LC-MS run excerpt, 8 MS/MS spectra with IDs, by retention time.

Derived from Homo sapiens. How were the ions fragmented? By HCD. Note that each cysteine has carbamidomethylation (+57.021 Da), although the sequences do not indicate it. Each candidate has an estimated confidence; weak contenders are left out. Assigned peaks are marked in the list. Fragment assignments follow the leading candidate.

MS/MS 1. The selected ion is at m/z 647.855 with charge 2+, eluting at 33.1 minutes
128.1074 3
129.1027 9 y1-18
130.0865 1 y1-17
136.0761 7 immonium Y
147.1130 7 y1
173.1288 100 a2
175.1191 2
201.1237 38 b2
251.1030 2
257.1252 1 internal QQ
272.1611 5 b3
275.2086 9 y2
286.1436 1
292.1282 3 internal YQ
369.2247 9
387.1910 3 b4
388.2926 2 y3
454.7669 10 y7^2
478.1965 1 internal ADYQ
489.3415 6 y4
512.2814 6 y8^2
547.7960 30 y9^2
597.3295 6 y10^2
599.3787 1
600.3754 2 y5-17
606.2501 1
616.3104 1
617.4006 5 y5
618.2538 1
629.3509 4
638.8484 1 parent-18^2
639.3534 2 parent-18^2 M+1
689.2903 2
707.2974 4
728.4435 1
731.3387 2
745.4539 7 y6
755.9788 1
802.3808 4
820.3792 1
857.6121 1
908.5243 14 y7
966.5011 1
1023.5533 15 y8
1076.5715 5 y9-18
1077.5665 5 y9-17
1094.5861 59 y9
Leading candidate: TVADYQQTIKK
Match confidence: 0.99
Stretches of unproven order: none

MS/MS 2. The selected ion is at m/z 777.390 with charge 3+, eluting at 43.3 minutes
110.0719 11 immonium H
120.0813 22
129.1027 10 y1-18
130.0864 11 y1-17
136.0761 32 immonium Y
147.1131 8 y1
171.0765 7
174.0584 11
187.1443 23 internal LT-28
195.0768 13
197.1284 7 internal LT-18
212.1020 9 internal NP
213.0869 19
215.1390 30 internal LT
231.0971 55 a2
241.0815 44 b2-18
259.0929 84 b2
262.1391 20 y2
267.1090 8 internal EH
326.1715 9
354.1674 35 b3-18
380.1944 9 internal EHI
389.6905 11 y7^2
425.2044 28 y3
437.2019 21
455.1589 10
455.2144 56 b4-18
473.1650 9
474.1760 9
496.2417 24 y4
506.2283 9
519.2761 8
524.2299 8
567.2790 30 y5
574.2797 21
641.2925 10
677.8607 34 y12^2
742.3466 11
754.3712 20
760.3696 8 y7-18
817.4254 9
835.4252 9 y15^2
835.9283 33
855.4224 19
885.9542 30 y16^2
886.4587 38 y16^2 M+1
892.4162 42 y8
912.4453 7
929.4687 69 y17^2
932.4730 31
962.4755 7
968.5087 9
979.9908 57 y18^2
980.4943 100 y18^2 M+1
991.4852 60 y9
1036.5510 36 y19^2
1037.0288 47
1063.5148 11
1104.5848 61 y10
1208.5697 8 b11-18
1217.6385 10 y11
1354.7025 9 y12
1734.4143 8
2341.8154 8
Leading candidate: EELTSTSVEHIIVNPNAAYDK
Match confidence: 0.99
Stretches of unproven order: S7-E9, P15-N16

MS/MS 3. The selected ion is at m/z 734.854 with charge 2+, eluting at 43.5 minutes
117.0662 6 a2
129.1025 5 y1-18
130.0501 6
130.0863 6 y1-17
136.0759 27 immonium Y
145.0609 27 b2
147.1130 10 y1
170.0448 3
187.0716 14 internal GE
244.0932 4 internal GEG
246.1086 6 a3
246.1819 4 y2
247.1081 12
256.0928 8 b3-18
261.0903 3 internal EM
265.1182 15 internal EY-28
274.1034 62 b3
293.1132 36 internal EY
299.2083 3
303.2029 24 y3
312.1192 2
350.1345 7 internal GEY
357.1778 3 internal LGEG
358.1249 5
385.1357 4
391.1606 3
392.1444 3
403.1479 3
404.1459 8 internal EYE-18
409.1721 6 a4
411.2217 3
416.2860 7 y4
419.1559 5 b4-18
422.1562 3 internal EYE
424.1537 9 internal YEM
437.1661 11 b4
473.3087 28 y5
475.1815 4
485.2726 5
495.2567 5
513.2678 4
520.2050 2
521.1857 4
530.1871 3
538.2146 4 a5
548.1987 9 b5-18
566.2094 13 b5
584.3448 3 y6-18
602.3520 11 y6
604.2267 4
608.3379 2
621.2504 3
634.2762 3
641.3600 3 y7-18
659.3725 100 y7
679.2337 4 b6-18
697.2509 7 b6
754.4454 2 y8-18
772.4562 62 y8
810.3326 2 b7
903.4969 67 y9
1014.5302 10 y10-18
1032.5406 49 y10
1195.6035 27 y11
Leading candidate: SGEYEMLGEGLGVK
Match confidence: 0.99
Stretches of unproven order: S1-G2

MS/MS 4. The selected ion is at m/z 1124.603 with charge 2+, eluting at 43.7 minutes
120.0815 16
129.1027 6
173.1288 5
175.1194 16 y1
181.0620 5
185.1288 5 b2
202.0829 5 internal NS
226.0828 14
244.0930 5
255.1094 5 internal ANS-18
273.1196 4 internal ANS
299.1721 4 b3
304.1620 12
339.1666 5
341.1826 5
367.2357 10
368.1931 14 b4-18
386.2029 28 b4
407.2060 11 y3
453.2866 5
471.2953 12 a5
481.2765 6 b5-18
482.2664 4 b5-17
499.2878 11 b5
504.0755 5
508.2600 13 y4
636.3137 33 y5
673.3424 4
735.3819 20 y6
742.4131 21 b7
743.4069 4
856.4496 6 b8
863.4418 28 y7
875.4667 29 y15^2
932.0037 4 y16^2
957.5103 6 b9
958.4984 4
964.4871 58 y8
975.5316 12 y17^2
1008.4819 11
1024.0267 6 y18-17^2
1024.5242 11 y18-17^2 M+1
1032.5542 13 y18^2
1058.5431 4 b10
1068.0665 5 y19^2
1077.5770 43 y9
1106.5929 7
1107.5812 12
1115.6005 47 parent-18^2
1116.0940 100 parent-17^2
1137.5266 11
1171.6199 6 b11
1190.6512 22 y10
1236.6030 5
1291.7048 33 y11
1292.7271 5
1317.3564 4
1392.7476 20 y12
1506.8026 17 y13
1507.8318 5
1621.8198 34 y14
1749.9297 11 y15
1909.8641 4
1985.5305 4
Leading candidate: IANSLKDNTTLLTQVQTTMR
Match confidence: 0.99
Stretches of unproven order: T18-M19

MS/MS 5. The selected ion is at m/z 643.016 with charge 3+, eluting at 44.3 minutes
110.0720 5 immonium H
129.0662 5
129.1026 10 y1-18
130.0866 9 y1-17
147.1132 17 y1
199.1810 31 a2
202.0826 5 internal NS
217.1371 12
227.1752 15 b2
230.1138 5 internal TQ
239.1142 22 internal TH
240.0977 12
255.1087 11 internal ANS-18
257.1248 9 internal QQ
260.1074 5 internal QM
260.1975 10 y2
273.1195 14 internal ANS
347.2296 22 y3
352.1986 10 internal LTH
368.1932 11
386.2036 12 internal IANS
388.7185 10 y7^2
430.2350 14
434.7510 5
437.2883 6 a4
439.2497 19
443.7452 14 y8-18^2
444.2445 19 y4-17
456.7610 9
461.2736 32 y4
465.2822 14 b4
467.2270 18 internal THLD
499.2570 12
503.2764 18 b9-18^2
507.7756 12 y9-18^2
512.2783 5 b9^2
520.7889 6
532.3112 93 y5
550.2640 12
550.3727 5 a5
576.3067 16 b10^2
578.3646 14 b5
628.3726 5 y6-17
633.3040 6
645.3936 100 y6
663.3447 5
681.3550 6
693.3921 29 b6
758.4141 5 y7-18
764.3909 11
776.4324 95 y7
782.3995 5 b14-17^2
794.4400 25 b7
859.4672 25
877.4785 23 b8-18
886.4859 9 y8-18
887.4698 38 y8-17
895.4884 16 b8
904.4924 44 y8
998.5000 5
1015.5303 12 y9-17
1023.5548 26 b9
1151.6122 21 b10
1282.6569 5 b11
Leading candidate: LLTHLDTTQQMIANSLK
Match confidence: 0.99
Stretches of unproven order: T3-H4

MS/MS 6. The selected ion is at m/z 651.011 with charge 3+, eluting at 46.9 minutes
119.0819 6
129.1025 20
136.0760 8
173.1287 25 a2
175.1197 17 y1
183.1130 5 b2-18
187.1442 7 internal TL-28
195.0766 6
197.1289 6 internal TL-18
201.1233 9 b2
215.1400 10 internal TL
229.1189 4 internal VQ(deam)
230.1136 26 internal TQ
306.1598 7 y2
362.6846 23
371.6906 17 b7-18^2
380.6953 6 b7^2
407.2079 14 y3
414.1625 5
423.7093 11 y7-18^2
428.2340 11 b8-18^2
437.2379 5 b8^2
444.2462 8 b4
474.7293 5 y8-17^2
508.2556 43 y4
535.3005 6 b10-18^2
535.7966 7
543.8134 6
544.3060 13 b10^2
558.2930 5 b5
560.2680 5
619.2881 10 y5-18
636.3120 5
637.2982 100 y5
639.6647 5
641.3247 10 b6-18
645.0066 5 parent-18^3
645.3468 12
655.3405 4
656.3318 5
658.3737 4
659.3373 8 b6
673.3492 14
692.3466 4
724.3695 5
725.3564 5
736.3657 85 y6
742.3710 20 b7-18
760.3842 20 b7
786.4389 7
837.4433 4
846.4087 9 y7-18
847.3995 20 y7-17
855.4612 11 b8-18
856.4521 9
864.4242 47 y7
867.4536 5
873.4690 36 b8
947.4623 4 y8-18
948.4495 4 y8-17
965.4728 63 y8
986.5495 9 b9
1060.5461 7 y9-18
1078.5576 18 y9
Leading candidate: SLKDNTTLLTQVQ(deam)TTMR
Match confidence: 0.99
Stretches of unproven order: S1-L2, K3-D4

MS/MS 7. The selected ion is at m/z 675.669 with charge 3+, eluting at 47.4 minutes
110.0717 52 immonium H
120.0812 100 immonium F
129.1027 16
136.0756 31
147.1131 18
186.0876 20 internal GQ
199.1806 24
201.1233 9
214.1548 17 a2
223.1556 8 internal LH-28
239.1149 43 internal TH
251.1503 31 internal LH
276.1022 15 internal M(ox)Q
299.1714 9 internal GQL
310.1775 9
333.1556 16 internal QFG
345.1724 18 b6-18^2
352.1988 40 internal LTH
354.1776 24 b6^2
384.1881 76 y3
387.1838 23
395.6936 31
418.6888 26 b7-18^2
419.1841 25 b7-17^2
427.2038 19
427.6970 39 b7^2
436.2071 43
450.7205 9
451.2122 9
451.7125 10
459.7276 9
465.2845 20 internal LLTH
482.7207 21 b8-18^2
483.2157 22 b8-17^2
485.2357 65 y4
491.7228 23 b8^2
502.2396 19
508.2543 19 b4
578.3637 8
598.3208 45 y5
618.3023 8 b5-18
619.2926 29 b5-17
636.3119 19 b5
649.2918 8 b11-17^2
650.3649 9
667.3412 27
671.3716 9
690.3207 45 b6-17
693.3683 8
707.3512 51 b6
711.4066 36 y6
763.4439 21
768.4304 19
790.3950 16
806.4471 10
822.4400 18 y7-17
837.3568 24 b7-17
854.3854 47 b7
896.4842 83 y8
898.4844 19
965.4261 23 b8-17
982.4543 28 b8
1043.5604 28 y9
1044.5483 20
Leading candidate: QLHEQAM(ox)QFGQLLTHLD
Match confidence: 0.99
Stretches of unproven order: Q1-E4, G10-Q11, H15-D17

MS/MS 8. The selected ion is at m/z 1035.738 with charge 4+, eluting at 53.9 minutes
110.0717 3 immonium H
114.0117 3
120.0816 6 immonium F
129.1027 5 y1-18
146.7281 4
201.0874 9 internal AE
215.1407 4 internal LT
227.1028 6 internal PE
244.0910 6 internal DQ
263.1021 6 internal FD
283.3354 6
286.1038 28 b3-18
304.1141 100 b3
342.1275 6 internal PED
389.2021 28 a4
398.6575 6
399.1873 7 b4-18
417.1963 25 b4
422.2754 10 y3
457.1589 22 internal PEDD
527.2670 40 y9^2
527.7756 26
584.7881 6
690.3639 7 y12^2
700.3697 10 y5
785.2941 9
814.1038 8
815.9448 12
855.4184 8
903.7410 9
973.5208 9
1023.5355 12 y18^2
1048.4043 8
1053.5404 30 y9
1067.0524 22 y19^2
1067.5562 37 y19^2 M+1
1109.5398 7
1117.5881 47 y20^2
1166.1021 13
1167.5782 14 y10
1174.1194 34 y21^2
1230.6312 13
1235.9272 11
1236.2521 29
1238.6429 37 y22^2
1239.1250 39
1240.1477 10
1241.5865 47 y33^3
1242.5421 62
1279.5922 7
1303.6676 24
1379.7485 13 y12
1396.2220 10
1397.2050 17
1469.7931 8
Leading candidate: TSDLPEDDQAEFDAEELTSTSVEHIIVNPNAAYDKFK selected as M+1
Match confidence: 0.90
Stretches of unproven order: T1-D3, P5-E15, T20-I25, I26-V27, P29-A32, Y33-D34, K35-K37